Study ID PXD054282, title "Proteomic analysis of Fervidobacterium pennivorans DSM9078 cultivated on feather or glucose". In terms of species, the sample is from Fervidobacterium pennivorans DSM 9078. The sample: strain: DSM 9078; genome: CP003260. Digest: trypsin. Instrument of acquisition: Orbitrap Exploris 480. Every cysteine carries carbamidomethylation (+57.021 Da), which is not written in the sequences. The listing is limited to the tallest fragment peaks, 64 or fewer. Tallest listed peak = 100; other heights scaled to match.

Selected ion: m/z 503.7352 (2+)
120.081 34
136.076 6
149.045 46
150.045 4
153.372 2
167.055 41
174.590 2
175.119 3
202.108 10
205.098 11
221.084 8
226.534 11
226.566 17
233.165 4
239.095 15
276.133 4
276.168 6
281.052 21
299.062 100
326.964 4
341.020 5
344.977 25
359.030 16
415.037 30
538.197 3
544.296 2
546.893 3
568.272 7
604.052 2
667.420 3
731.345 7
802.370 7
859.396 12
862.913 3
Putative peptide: FGAYYETR (0.99)
Modifications: none | Chemical formula: C47H63N11O14 | Precursor error: +0.2 ppm | Matched intensity: 21% | Cleavages seen: 6 of 7 | Organism: Fervidobacterium pennivorans | Observed mass: 1005.456 Da | Residues whose order the peaks leave open: Y5-E6
Matched peaks: y(1) (175.119), y(2) (276.168), y(4) (568.272), y(5) (731.345), y(6) (802.370), y(7) (859.396), b(2) (205.098), b(3) (276.133), immonium F (120.081), immonium Y (136.076)